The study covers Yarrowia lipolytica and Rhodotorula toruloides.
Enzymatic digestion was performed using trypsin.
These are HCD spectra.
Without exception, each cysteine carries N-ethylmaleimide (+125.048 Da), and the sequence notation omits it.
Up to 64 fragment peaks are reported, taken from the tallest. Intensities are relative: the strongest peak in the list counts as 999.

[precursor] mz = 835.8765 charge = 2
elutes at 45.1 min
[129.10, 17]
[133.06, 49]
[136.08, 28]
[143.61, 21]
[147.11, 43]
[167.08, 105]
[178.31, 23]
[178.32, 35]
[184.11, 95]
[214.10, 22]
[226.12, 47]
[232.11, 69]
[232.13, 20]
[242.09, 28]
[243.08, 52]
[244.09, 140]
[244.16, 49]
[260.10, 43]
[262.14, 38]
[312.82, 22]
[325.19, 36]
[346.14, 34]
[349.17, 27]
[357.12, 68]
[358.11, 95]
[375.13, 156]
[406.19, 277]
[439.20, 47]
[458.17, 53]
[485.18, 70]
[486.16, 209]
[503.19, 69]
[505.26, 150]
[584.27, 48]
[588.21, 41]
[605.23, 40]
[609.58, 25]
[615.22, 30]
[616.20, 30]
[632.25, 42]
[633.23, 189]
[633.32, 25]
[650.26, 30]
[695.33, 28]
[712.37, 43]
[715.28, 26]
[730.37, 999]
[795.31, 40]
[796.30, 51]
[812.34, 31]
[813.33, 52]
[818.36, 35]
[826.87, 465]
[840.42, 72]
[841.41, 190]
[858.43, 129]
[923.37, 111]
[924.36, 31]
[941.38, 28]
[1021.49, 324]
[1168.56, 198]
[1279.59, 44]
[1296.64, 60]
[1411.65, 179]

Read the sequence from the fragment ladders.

Precursor m/z 835.8765, charge 2+, neutral mass 1669.738 Da.

y ions, from the C-terminus, starting at water plus a proton (19.018):
y1 147.11: +128.09 = K
y2 262.14: +115.03 = D
y3 349.17: +87.03 = S
y4 406.19: +57.02 = G
y5 505.26: +99.07 = V
y6 633.32: +128.06 = Q
y7 730.37: +97.05 = P
y8 858.43: +128.06 = Q
y9 1021.49: +163.06 = Y
y10 1168.56: +147.07 = F
y12 1411.65: +243.09 = a gap that could be D + Q, or E + N, or G + W
Remainder from the last y ion to MH+: 259.10 = a gap that could be M + Q

The b series is read from the N-terminus and starts from a proton (1.007):
b2 260.10: +259.09 = a gap that could be M + Q
b3 375.13: +115.03 = D
b4 503.19: +128.06 = Q
b5 650.26: +147.07 = F
b6 813.33: +163.07 = Y
b7 941.38: +128.05 = Q

Reading, N- to C-terminus: [gap 259.09]DQFYQPQVGSDK (unresolved stretches are given as masses).

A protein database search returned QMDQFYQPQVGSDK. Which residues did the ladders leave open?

QM weighs 259.099, for the gap of 259.09.
Total: 1669.741 Da calculated, 1669.738 Da from the precursor.

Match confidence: high, 99%
Ions assigned:
147.11 → y1
262.14 → y2
349.17 → y3
406.19 → y4
505.26 → y5
633.32 → y6
730.37 → y7
858.43 → y8
1021.49 → y9
1168.56 → y10
1411.65 → y12
260.10 → b2
375.13 → b3
503.19 → b4
650.26 → b5
813.33 → b6
941.38 → b7
712.37 → y7-18
840.42 → y8-18
841.41 → y8-17
1279.59 → y11-17
242.09 → b2-18
243.08 → b2-17
357.12 → b3-18
358.11 → b3-17
485.18 → b4-18
486.16 → b4-17
632.25 → b5-18
633.23 → b5-17
795.31 → b6-18
796.30 → b6-17
923.37 → b7-18
924.36 → b7-17
232.11 → a2
826.87 → precursor-18^2
226.12 → internal QP
244.09 → internal DQ
325.19 → internal PQV
439.20 → internal QFY
584.27 → internal PQVGSD
136.08 → imm Y